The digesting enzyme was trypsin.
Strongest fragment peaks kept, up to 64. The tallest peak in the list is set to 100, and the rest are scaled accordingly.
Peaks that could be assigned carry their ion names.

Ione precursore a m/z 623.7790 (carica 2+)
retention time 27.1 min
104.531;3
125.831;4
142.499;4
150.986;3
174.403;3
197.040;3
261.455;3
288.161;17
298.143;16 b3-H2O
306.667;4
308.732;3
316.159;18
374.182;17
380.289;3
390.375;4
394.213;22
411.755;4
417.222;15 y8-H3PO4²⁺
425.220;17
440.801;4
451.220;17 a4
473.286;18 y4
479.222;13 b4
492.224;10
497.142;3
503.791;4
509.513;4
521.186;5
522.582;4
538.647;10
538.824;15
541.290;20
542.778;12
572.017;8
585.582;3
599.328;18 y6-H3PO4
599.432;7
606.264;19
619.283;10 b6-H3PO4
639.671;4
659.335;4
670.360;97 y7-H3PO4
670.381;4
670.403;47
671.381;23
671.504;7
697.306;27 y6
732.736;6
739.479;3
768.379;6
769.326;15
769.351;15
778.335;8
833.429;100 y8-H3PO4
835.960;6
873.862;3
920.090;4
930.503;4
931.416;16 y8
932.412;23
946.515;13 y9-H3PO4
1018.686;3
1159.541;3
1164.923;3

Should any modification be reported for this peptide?
Yes, the following: phosphorylation on S6.

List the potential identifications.
DSLYAS(+79.97)GANLR (confidence 0.99)